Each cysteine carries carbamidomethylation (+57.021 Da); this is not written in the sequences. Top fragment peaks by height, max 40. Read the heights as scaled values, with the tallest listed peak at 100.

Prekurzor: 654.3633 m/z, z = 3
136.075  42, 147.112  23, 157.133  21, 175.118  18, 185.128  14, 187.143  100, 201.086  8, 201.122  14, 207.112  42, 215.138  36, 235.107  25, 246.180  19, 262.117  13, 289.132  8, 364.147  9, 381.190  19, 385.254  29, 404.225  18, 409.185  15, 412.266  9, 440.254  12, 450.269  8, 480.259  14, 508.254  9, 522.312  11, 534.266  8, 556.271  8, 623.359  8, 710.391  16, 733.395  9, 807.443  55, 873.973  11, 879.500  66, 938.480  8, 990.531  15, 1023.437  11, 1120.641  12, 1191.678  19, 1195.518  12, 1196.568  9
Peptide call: TLAEQNLALQPQLEHKK (0.90)
Modified residues: none
Chemical formula: C86H145N25O27
Theoretical neutral mass: 1960.0742 Da
Precursor error: -3.1 ppm
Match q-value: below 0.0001
Precursor neutral mass: 1960.068 Da
Stretches of unproven order: T1-L2, A3-L7, L9-Q10, P11-E14, H15-K16
Assigned peaks: 147.112 is y1+ | 187.143 is a2+ | 215.138 is b2+ | 412.266 is y3+ | 440.254 is y7++ | 733.395 is int. PQLEHK | 873.973 is y15++ | 879.500 is y7+ | 990.531 is y8-NH3+ | 1120.641 is y9+ | 1191.678 is y10+
Probable co-eluting peptide: AYELCKEEMPSTHPIR, 3+, precursor 654.31. Ions: 175.118 is y1+ | 235.107 is b2+ | 364.147 is b3+ | 385.254 is y3+ | 522.312 is y4+ | 623.359 is y5+ | 710.391 is y6+ | 807.443 is y7+ | 938.480 is y8+ | 1023.437 is b8+ | 1196.568 is y10+

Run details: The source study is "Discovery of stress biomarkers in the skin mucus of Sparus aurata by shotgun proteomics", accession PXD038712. Species: Sparus aurata. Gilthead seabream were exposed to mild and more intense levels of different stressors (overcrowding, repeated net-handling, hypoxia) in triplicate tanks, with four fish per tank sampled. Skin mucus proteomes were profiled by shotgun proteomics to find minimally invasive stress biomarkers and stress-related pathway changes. Sample conditions: material: skin mucus; treatment: hypoxia. Digestion of the proteins employed trypsin. The mass spectrometer used for acquisition was Q Exactive.